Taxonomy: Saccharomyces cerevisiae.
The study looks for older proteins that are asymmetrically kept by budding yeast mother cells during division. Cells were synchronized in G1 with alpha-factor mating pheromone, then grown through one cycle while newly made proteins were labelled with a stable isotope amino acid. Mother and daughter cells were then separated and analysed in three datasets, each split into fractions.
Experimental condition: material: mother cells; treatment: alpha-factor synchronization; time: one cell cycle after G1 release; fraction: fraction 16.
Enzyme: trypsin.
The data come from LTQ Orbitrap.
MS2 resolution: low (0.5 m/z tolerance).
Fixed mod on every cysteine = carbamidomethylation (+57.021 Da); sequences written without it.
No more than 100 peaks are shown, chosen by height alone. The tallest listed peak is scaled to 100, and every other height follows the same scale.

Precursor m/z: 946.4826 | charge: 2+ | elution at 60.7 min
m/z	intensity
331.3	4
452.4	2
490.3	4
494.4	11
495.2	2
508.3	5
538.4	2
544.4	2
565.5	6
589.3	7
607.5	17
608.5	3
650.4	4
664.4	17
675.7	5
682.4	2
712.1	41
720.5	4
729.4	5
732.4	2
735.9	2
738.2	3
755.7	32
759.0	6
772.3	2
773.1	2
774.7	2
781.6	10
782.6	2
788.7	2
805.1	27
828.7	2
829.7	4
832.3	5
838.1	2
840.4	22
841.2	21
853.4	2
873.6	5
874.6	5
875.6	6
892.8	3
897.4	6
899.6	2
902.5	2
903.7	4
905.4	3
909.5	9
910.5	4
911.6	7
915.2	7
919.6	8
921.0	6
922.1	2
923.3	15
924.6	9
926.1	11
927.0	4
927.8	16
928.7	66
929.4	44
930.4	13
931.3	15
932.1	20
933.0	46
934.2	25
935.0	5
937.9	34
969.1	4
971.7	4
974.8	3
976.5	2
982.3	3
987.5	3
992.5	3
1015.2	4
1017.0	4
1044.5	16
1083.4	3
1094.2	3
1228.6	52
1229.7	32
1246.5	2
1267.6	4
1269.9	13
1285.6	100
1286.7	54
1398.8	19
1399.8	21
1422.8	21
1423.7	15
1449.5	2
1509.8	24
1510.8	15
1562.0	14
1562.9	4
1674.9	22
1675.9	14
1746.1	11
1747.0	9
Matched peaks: 331.3 y3; 494.4 y4; 987.5 y8; 1044.5 y9; 1228.6 y11; 1285.6 y12; 1422.8 y13; 712.1 y13^2; 1509.8 y14; 755.7 y14^2; 805.1 y15^2; 840.4 y16^2; 607.5 b6; 664.4 b7; 905.4 b10; 992.5 b11; 1398.8 b14; 781.6 b15^2; 1674.9 b16; 1267.6 y12-H2O; 452.4 b5-H2O; 937.9 precursor-H2O^2; 608.5 b6+i; 1229.7 y11+i; 1286.7 y12+i; 1423.7 y13+i; 1510.8 y14+i; 1675.9 b16+i
Assignment: VIAVSHGPSGSNYEYLAK - firm, 99%
Mods: none; Chemical formula: C85H130N22O27; Calculated mass: 1890.9476 Da; Intensity explained: 52%; From protein: Glutathione-specific gamma-glutamylcyclotransferase (GCG1, P32656); Organism: Saccharomyces cerevisiae; Observed mass: 1890.951 Da